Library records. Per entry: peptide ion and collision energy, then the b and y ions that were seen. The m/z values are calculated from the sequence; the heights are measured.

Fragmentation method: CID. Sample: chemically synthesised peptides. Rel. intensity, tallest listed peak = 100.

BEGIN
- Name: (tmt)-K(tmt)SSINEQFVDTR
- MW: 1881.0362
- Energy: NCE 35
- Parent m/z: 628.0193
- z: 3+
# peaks
803.946 [100.0](b10(2+))  276.167 [65.9](y2)  746.432 [4.9](b9(2+))  381.250 [2.4](b3(2+))  437.792 [2.4](b4(2+))  623.364 [2.4](b7(2+))
END

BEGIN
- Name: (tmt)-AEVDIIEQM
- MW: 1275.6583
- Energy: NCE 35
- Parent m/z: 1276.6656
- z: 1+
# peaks
644.345 [100.0](b4)  999.556 [73.0](b7)  870.513 [68.0](b6)  1127.615 [66.0](b8)  757.429 [65.0](b5)  430.250 [11.0](b2)  529.318 [10.0](b3)
END

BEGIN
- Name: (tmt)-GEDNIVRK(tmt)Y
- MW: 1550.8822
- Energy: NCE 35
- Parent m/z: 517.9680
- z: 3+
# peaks
511.321 [100.0](y6(2+))  531.261 [78.0](b3)  645.304 [21.0](b4)  758.388 [15.0](b5)  539.339 [14.0](y2)  416.234 [11.0](b2)  568.835 [11.0](y7(2+))  507.283 [10.0](b7(2+))  454.300 [5.0](y5(2+))  348.224 [3.0](y3(2+))
397.758 [3.0](y4(2+))  857.457 [3.0](b6)  287.192 [1.0](b1)  695.440 [1.0](y3)
END

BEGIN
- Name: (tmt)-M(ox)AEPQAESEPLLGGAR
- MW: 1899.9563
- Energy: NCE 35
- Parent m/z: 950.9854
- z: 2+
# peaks
1324.686 [100.0](y13)  577.285 [29.0](b3)  1218.551 [20.0](b9)  1524.765 [15.0](y15)  1002.476 [9.0](b7)  1099.574 [9.0](y11)  1028.537 [8.0](y10)  1453.728 [8.0](y14)  377.206 [5.0](b1)  514.772 [5.0](y10(2+))
448.243 [4.0](b2)  873.434 [4.0](b6)  1541.772 [4.0](b12)  360.199 [3.0](y4)  1726.852 [3.0](b15)  473.283 [2.0](y5)  1089.508 [2.0](b8)  1227.633 [2.0](y12)  1428.688 [2.0](b11)  662.846 [1.0](y13(2+))
END

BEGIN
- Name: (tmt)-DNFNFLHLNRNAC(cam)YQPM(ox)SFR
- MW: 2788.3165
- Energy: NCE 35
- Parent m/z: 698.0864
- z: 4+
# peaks
905.417 [100.0](y14(2+))  713.013 [90.9](b15(3+))  653.308 [66.7](y5)  836.888 [60.6](y13(2+))  867.420 [42.4](b5)  670.326 [39.4](b14(3+))  980.504 [39.4](b6)  720.351 [36.4](b4)  780.346 [33.3](y12(2+))  603.947 [27.3](y14(3+))
1069.015 [27.3](b15(2+))  559.285 [21.2](b7(2+))  606.308 [21.2](b3)  615.827 [21.2](b8(2+))  1004.986 [21.2](b14(2+))  781.366 [18.2](y6)  923.454 [15.1](b13(2+))  961.959 [15.1](y15(2+))  641.642 [12.1](y15(3+))  794.375 [12.1](b17(3+))
843.439 [12.1](b12(2+))  327.157 [9.1](y5(2+))  459.240 [9.1](b2)  562.628 [9.1](b12(3+))  672.849 [9.1](b9(2+))  723.324 [9.1](y11(2+))  538.949 [6.1](b11(3+))  556.255 [6.1](y4)  750.899 [6.1](b10(2+))  807.921 [6.1](b11(2+))
872.409 [6.1](b19(3+))  944.429 [6.1](y7)  345.197 [3.0](b1)  409.219 [3.0](y3)  500.935 [3.0](b10(3+))  588.252 [3.0](y9(2+))  645.274 [3.0](y10(2+))  815.716 [3.0](y19(3+))  823.386 [3.0](b18(3+))  1035.493 [3.0](y16(2+))
END

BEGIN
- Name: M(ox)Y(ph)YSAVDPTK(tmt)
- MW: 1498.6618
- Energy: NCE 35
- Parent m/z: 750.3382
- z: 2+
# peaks
689.403 [100.0](y4)  574.376 [99.0](y3)  926.300 [60.0](b7)  811.273 [52.0](b6)  788.472 [22.0](y5)  946.541 [21.0](y7)  712.205 [17.0](b5)  554.136 [16.0](b3)  859.509 [12.0](y6)  391.072 [11.0](b2)
376.276 [10.0](y1)  1109.604 [9.0](y8)  641.168 [7.0](b4)  555.306 [4.0](y8(2+))  1124.401 [4.0](b9)  477.323 [3.0](y2)  473.774 [2.0](y7(2+))  676.820 [2.0](y9(2+))
END

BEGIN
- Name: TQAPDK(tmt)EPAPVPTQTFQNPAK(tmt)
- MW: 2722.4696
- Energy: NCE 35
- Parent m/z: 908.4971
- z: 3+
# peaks
680.875 [100.0](y10(2+))  544.366 [76.0](y3)  1363.742 [59.0](b11)  1090.563 [49.0](b18(2+))  778.935 [46.0](y12(2+))  682.375 [40.0](b11(2+))  658.409 [39.0](y4)  862.980 [39.0](y14(2+))  1360.742 [37.0](y10)  1167.621 [36.0](b9)
845.454 [34.0](b14(2+))  1034.583 [31.0](y7)  786.467 [28.0](y5)  376.276 [27.0](y1)  999.531 [26.0](b7)  1033.541 [24.0](b17(2+))  933.536 [23.0](y6)  1212.170 [19.0](y18(2+))  870.488 [14.0](b6)  969.512 [14.0](b16(2+))
1247.689 [9.0](y19(2+))  584.314 [8.0](b9(2+))  781.425 [8.0](b13(2+))  1162.642 [7.0](y8)  1174.608 [7.0](b20(2+))  447.313 [6.0](y2)  1163.644 [6.0](y17(2+))  730.409 [5.0](y11(2+))  730.901 [5.0](b12(2+))  1106.130 [5.0](y16(2+))
1263.689 [5.0](y9)  513.230 [4.0](b5)  581.825 [4.0](y8(2+))  632.348 [4.0](y9(2+))  1139.089 [4.0](b19(2+))  301.151 [3.0](b3)  500.269 [3.0](b7(2+))  548.795 [3.0](b8(2+))  895.978 [3.0](b15(2+))  1264.673 [3.0](b10)
1556.863 [3.0](y12)  393.737 [2.0](y5(2+))  814.454 [2.0](y13(2+))  927.502 [2.0](y15(2+))  1311.718 [2.0](y20(2+))  1459.811 [2.0](y11)  1460.795 [2.0](b12)  329.708 [1.0](y4(2+))  398.203 [1.0](b4)  467.271 [1.0](y6(2+))
1096.584 [1.0](b8)  1561.842 [1.0](b13)
END

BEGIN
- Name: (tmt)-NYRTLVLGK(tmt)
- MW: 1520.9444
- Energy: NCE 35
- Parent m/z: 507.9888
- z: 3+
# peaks
433.297 [100.0](y2)  546.381 [78.0](y3)  488.793 [73.0](b6(2+))  332.192 [43.0](b3(2+))  645.450 [35.0](y4)  545.335 [32.0](b7(2+))  439.258 [30.0](b5(2+))  376.276 [27.0](y1)  382.716 [24.0](b4(2+))  859.581 [18.0](y6)
589.877 [16.0](y8(2+))  344.213 [15.0](b1)  758.534 [13.0](y5)  273.694 [8.0](y3(2+))  573.845 [7.0](b8(2+))  976.578 [6.0](b6)  764.425 [4.0](b4)  188.642 [3.0](y1(2+))  379.771 [3.0](y5(2+))  430.294 [3.0](y6(2+))
877.509 [3.0](b5)  323.228 [2.0](y4(2+))  1089.662 [2.0](b7)
END

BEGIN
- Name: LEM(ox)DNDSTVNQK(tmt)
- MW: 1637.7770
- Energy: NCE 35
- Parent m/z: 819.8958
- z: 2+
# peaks
618.377 [100.0](y3)  717.446 [36.4](y4)  376.276 [31.8](y1)  905.525 [29.5](y6)  698.832 [25.0](y10(2+))  1021.414 [22.7](b9)  734.266 [18.2](b6)  1020.552 [18.2](y7)  619.239 [15.9](b5)  504.334 [13.6](y2)
505.196 [13.6](b4)  763.354 [13.6](y11(2+))  1249.622 [13.6](y9)  1263.516 [13.6](b11)  922.346 [9.1](b8)  1134.595 [9.1](y8)  510.780 [4.5](y7(2+))  1135.457 [4.5](b10)
END

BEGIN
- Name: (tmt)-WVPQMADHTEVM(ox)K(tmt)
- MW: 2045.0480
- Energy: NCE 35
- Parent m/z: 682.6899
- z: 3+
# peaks
1057.534 [100.0](b7)  762.379 [82.4](b11(2+))  648.324 [76.5](b9(2+))  515.318 [70.6](b2)  712.845 [58.8](b10(2+))  751.422 [58.8](y4)  852.470 [58.8](y5)  523.311 [52.9](y2)  597.800 [52.9](b8(2+))  622.380 [52.9](y3)
766.376 [41.2](y11(2+))  740.429 [35.3](b4)  376.276 [29.4](y1)  416.250 [23.5](b1)  495.268 [23.5](y6(2+))  942.507 [23.5](b6)  835.897 [17.7](b12(2+))  871.470 [17.7](b5)  552.781 [11.8](y7(2+))  815.910 [11.8](y12(2+))
588.300 [5.9](y8(2+))  653.820 [5.9](y9(2+))  989.529 [5.9](y6)
END

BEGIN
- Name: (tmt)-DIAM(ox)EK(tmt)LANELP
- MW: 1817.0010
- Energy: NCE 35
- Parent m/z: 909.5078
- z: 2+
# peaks
851.976 [100.0](b11(2+))  795.434 [36.0](b10(2+))  730.913 [7.0](b9(2+))  673.891 [5.0](b8(2+))  345.197 [3.0](b1)  638.373 [3.0](b7(2+))  529.318 [2.0](b3)  1013.619 [2.0](y7)  458.281 [1.0](b2)  581.831 [1.0](b6(2+))
805.396 [1.0](b5)  1360.734 [1.0](y10)  1473.818 [1.0](y11)
END